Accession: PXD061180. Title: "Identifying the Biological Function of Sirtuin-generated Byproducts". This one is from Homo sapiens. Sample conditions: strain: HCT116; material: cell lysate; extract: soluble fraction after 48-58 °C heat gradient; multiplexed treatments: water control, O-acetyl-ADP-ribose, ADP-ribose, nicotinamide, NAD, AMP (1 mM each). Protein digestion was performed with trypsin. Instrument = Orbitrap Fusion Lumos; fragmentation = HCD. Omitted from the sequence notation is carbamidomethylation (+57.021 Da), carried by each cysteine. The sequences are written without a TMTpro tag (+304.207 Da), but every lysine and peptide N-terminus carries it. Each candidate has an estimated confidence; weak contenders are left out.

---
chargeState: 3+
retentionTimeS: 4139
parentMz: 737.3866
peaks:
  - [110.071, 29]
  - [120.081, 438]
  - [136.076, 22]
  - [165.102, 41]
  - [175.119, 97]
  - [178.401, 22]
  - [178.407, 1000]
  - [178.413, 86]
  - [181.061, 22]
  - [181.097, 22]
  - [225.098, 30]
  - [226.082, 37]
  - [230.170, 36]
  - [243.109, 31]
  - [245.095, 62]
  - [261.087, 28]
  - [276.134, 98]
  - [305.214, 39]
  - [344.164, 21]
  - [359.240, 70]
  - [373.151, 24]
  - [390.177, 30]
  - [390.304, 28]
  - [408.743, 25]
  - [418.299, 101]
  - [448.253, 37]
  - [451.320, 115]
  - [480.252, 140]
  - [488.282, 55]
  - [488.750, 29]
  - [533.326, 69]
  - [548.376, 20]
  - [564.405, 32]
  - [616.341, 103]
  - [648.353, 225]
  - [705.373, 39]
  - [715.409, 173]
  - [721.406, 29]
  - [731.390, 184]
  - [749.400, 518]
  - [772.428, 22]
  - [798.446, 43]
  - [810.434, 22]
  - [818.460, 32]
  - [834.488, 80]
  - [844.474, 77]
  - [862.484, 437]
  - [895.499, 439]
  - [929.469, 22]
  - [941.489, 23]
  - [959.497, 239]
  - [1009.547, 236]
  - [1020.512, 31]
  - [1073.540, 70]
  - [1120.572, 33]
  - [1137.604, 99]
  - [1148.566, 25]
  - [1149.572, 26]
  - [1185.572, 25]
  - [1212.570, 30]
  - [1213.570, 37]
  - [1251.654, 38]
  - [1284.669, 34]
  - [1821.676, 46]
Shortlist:
#1 IDDTIFQNPM(+15.99)VQEAIR (0.99)
PTMs: oxidation on M10; Elemental formula: C90[13C]7H157N23[15N]2O31S; Mass error: +0.3 ppm; Share of listed intensity explained: 66%; Backbone bonds with an ion: 13 of 15; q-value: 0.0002; Source protein: E3 ubiquitin-protein ligase XIAP (XIAP, P98170); Organism: Homo sapiens; Order taken from the database: P9-M10, A14-I15
Ion assignments: 749.400 b4, 895.499 y8-CH4SO, 120.081 immonium F, 862.484 b5, 959.497 y8, 1009.547 b6, 648.353 b3, 715.409 y6, 480.252 y8(2+), 616.341 y5, 418.299 b1, 1137.604 b7, 276.134 int FQ, 175.119 y1, 834.488 a5, 844.474 b5-H2O, 1073.540 y9, 359.240 y3, 533.326 b2, 245.095 int PM(+15.99), 488.282 y4, 798.446 y7-CH4SO, 305.214 tag ion, 1251.654 b8, 448.253 y8-CH4SO(2+), 1284.669 y11-CH4SO, 243.109 int QN, 390.177 int FQN, 721.406 a4, 390.304 a1, 941.489 y8-H2O, 344.164 int PM(+15.99)V